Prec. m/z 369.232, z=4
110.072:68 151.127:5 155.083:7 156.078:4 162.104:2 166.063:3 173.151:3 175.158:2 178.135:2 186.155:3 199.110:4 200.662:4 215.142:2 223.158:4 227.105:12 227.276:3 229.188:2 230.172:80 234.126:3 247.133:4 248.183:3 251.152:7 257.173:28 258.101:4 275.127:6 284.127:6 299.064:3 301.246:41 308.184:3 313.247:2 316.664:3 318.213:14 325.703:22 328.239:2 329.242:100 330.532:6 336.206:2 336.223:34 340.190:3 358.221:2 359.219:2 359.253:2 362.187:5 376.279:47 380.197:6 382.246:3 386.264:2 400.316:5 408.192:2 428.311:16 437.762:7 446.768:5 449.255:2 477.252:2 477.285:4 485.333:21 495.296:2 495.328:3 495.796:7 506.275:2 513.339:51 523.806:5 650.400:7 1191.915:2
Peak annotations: 110.072 imm(H) | 155.083 internal GP | 199.110 internal PE-28 | 223.158 internal LH-28 | 227.105 internal PE | 230.172 whole tag | 247.133 internal HH-28 | 251.152 internal LH | 257.173 y2^2+ | 275.127 internal HH | 284.127 internal GPE | 301.246 a1 | 325.703 y3^2+ | 329.242 b1 | 330.532 y6^3+ | 340.190 internal PEL | 359.253 y1-17 | 362.187 internal ELH-18 | 376.279 y1 | 380.197 internal ELH | 382.246 y4^2+ | 400.316 a2 | 428.311 b2 | 437.762 y5-18^2+ | 446.768 y5^2+ | 477.252 internal PELH | 485.333 b3 | 495.296 y6^2+ | 495.328 y2-18 | 513.339 y2 | 523.806 y7^2+ | 650.400 y3
Sequences that fit:
1. [+229.1629]-VVGPELHHK[+229.1629] - very high
Share of listed intensity explained: 82%
Cleavages seen: 8 of 8
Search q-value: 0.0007
Observed mass: 1472.899 Da
Order taken from the database: none

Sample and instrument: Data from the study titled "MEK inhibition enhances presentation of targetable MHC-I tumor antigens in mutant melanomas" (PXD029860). The biological material was derived from Homo sapiens. Conditions of this sample: strain: SK-MEL-28; material: melanoma cells. The protein sample was treated with trypsin for digestion. Measured on Orbitrap Exploris 480 (HCD).